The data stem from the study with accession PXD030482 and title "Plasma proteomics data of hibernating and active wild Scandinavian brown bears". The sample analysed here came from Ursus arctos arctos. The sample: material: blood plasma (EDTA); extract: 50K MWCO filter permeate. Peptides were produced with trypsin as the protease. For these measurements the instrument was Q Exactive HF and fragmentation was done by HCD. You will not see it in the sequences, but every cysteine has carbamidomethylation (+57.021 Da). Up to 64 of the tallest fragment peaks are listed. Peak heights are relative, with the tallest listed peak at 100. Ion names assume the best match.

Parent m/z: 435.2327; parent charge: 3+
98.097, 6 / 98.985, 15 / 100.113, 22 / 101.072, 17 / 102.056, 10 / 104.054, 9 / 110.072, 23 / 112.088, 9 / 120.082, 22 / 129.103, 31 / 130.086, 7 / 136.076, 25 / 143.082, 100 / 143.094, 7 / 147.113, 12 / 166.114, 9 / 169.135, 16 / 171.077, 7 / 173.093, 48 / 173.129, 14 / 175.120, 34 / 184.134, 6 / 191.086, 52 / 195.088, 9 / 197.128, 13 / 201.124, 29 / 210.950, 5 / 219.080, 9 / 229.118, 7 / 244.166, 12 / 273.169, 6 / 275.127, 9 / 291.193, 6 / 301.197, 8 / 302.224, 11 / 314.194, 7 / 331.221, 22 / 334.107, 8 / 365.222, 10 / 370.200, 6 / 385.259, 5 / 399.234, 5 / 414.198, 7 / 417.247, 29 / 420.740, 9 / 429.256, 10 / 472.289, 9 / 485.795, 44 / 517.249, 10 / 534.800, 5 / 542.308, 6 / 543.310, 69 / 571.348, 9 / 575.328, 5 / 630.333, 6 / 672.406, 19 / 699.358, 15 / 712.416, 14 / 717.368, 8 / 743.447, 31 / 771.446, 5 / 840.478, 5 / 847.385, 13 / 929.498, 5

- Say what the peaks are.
  543.310 y9++; 191.086 a2+; 485.795 y8++; 175.120 y1+; 331.221 y2+; 101.072 Q immonium; 712.416 y6-NH3+; 365.222 y6++; 429.256 y7++; 219.080 b2+; 166.114 y2++; 104.054 M immonium; 420.740 y7-NH3++; 112.088 R-NH3 immonium; 334.107 b3+; 414.198 int DLQG; 314.194 y2-NH3+; 542.308 y4-NH3+; 534.800 y9-NH3++; 840.478 y7-NH3+

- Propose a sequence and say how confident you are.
  SMDLQGLIDRR
ID confidence: high
Close rivals: none found